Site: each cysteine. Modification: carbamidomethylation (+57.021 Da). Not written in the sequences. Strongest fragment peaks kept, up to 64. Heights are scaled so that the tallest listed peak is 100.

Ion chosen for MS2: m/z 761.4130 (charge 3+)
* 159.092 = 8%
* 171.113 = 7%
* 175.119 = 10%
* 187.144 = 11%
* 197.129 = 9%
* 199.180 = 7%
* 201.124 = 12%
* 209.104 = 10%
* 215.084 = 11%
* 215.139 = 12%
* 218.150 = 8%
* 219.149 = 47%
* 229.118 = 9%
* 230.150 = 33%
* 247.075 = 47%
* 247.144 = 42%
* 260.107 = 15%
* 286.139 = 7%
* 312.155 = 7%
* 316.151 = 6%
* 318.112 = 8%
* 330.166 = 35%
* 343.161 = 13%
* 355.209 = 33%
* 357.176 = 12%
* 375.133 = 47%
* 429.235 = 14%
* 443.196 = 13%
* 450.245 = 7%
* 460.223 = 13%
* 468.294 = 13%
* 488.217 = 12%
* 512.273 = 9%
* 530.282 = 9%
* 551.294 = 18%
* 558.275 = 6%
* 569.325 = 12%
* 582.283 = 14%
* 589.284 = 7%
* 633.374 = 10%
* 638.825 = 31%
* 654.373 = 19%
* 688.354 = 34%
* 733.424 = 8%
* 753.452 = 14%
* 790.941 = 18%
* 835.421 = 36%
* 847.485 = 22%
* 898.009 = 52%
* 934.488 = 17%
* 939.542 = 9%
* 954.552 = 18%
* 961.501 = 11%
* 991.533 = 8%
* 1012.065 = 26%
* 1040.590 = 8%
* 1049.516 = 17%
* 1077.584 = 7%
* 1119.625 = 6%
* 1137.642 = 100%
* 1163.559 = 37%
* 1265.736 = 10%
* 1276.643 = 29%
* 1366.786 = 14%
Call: GAMDITLDVTKPTSVVWLHAK 0.99
Monoisotopic mass: 2281.2140 Da
Cleavages seen: 16 of 20
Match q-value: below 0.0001
Protein match: Aminopeptidase (MXAN_7158, Q1CWF2)
Observed mass: 2281.217 Da
Residues the ladder does not order: G1-A2, S14-V16, A20-K21
Annotated peaks: {"y2": 218.150, "y3": 355.209, "y4": 468.294, "y5": 654.373, "y8": 939.542, "y9": 1040.590, "y10": 1137.642, "y10++": 569.325, "y11": 1265.736, "y11++": 633.374, "y12": 1366.786, "y13++": 733.424, "y14++": 790.941, "y15++": 847.485, "y16++": 898.009, "y17++": 954.552, "y18++": 1012.065, "y19++": 1077.584, "b3": 260.107, "b4": 375.133, "b5": 488.217, "y2-NH3": 201.124, "y10-H2O": 1119.625, "a5": 460.223, "IT-CO internal": 187.144, "IT-H2O internal": 197.129, "HA internal": 209.104, "IT internal": 215.139, "DI internal": 229.118, "TK internal": 230.150, "MD internal": 247.075, "PTS internal": 286.139, "DIT-H2O internal": 312.155, "DVT internal": 316.151, "AMD internal": 318.112, "DIT internal": 330.166, "TLDV internal": 429.235, "imm. W": 159.092}

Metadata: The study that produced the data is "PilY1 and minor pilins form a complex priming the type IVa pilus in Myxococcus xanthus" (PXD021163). The analysed material came from Myxococcus xanthus DK 1622. Experimental condition: strain: DK1622 derivative. Digestion: trypsin. The data come from Q Exactive.